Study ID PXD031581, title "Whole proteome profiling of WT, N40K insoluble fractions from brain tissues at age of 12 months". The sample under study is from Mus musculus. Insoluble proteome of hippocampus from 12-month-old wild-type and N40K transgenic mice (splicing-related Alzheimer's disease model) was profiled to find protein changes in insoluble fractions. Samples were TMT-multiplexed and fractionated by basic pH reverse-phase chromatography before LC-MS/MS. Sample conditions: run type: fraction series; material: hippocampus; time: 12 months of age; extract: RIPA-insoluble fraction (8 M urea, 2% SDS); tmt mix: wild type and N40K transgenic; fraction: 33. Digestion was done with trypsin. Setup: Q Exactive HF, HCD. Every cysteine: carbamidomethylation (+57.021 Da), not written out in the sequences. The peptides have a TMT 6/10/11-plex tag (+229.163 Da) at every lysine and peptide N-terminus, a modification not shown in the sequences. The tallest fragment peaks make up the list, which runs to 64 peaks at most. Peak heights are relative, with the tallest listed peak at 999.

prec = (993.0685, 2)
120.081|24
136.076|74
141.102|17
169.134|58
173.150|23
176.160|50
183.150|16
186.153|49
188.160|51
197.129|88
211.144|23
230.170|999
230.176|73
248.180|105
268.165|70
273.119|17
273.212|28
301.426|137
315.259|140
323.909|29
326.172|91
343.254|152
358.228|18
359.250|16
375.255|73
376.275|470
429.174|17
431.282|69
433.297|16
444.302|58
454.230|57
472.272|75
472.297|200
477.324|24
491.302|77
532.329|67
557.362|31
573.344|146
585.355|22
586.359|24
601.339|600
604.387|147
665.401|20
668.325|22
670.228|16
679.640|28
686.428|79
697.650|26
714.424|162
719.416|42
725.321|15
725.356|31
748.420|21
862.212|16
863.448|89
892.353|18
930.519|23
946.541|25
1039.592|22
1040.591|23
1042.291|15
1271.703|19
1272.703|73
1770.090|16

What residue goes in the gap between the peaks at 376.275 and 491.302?
It works out to 115.027, which fits aspartate (D) (residue mass 115.027).

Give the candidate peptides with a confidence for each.
IEEIPLDQVDIDK
Match confidence: confident

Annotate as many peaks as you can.
m/z 183.150: int IP-CO
m/z 211.144: int IP
m/z 230.170: cleaved tag
m/z 315.259: a1
m/z 326.172: int PLD
m/z 343.254: b1
m/z 359.250: y1-NH3
m/z 376.275: y1
m/z 444.302: a2
m/z 454.230: int PLDQ
m/z 472.297: b2
m/z 491.302: y2
m/z 573.344: a3
m/z 601.339: b3
m/z 604.387: y3
m/z 668.325: int PLDQVD
m/z 686.428: a4
m/z 714.424: b4
m/z 719.416: y4
m/z 748.420: y11-H2O++
m/z 946.541: y6
m/z 1039.592: b7
m/z 1040.591: b7 iso1
m/z 1271.703: y9

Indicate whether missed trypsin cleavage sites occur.
Missed cleavages: none.

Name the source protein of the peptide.
Ubiquitin carboxyl-terminal hydrolase 7 (Usp7, Q6A4J8), residues 973 to 985.

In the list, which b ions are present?
b1, b2, b3, b4 and b7.